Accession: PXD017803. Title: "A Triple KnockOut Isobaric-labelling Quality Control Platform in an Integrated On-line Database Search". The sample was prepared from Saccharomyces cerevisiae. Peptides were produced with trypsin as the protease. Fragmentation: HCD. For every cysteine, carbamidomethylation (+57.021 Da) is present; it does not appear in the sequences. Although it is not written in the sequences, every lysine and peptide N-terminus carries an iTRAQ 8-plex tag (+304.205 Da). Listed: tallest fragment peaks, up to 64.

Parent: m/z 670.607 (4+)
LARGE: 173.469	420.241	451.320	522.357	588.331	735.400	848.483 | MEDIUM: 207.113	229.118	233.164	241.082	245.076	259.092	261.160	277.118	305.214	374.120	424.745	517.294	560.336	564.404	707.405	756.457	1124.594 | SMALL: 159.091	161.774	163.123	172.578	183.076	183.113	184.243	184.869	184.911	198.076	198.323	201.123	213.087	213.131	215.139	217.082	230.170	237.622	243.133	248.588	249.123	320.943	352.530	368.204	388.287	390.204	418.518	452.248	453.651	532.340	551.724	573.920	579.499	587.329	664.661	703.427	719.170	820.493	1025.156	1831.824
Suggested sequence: DPAFLFEILDEEEASFAK
Est. probability: 0.99
Mods: only the fixed ones; Intensity explained: 65%; Cleavages seen: 9 of 17; Neutral mass: 2678.399 Da
Peaks accounted for: b4 at 735.400, b3 at 588.331, b1 at 420.241, y1 at 451.320, y2 at 522.357, b5 at 848.483, int FE at 277.118, a4 at 707.405, int DE at 245.076, intact tag at 305.214, int EE-H2O at 241.082, b2 at 517.294, int EE at 259.092, b7 at 1124.594, int FL at 261.160, int LD at 229.118, int DEE at 374.120, a3 at 560.336, int FL-CO at 233.164, y4 at 756.457, a5 at 820.493, int FE-CO at 249.123, int DE-CO at 217.082, int EI-CO at 215.139, int LD-CO at 201.123, int LFE at 390.204, int EI at 243.133